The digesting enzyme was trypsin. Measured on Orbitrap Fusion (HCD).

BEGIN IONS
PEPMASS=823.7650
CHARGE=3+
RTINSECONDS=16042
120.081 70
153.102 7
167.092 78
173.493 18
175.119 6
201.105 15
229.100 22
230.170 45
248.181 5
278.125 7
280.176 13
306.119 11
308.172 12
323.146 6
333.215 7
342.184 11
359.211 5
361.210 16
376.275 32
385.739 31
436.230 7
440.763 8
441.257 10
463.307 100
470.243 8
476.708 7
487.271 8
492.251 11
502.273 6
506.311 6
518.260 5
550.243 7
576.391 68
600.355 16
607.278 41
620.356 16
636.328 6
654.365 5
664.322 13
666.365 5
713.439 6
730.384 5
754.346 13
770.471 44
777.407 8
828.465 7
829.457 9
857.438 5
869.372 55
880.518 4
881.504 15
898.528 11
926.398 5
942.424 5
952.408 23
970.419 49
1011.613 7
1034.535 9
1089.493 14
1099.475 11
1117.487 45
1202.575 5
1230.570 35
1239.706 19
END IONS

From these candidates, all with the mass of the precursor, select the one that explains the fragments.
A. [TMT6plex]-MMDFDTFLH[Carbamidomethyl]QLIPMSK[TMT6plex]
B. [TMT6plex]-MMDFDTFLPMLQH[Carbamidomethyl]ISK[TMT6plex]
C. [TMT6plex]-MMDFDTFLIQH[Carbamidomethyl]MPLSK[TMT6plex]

Option B: [TMT6plex]-MMDFDTFLPMLQH[Carbamidomethyl]ISK[TMT6plex]. Looking at matched b and y ions, we get 12 for A, 18 for B and 13 for C.

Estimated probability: 90%
Peak labels: immonium F 120.081, internal-PM-CO 201.105, internal-PM 229.100, whole tag 230.170, internal-H[Carbamidomethyl]I-CO 280.176, internal-H[Carbamidomethyl]I 308.172, internal-QH[Carbamidomethyl] 323.146, a(1) 333.215, internal-LPM 342.184, b(1) 361.210, y(1) 376.275, y(4)++ 385.739, internal-LQH[Carbamidomethyl] 436.230, y(5)-H2O++ 440.763, y(5)-NH3++ 441.257, y(2) 463.307, internal-PMLQ 470.243, b(2) 492.251, y(6)++ 506.311, y(3) 576.391, b(3) 607.278, y(8)++ 620.356, internal-PMLQH[Carbamidomethyl] 664.322, b(4) 754.346, y(4) 770.471, internal-PMLQH[Carbamidomethyl]I 777.407, b(5) 869.372, y(5)-H2O 880.518, y(5)-NH3 881.504, y(5) 898.528, a(6) 942.424, b(6)-H2O 952.408, b(6) 970.419, y(6) 1011.613, a(7) 1089.493, b(7)-H2O 1099.475, b(7) 1117.487, a(8) 1202.575, b(8) 1230.570, y(8) 1239.706